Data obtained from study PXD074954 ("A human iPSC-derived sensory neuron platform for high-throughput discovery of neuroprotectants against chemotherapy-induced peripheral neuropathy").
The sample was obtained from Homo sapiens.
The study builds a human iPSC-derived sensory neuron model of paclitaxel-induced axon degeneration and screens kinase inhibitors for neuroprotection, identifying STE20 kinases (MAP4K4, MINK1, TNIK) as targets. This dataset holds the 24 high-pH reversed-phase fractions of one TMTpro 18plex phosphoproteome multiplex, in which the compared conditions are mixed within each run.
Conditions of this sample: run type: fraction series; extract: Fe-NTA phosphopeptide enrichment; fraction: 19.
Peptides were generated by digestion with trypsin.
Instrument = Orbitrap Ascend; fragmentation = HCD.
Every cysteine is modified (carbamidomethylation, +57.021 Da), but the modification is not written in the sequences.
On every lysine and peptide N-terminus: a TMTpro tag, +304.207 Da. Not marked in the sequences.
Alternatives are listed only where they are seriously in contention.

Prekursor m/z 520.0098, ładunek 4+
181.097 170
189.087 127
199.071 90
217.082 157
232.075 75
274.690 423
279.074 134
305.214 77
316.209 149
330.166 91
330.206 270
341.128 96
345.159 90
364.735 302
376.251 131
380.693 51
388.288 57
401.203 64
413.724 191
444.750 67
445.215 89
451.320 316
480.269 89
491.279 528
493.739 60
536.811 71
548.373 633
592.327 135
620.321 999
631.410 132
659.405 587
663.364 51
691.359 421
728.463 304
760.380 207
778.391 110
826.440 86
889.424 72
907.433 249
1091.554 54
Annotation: 189.087 is int(SE-CO), 199.071 is int(SE-H2O), 217.082 is int(SE), 232.075 is int(AC), 274.690 is y2++, 279.074 is int(PT[Phospho]), 305.214 is tag ion, 316.209 is y3-H3PO4++, 330.166 is int(SEL), 345.159 is int(LAC), 364.735 is y4-H3PO4++, 376.251 is b1, 401.203 is int(ASEL), 413.724 is y4++, 444.750 is y5-H3PO4++, 451.320 is y1, 480.269 is y6-H3PO4++, 491.279 is b2, 493.739 is y5++, 536.811 is y7-H3PO4++, 548.373 is y2, 592.327 is a3, 620.321 is b3, 631.410 is y3-H3PO4, 663.364 is a4, 691.359 is b4, 728.463 is y4-H3PO4, 760.380 is b5-H2O, 778.391 is b5, 826.440 is y4, 889.424 is b6-H2O, 907.433 is b6, 1091.554 is b8
Rank 1: ADEASELACPT[Phospho]PK
Conf.: confident
Not ruled out: n/a
Calculated monoisotopic mass: 2076.0096 Da; Error: +0.3 ppm; Intensity explained: 84%; Bond coverage: 10 of 12; Neutral mass: 2076.010 Da; Order taken from the database: L7-A8, P10-T11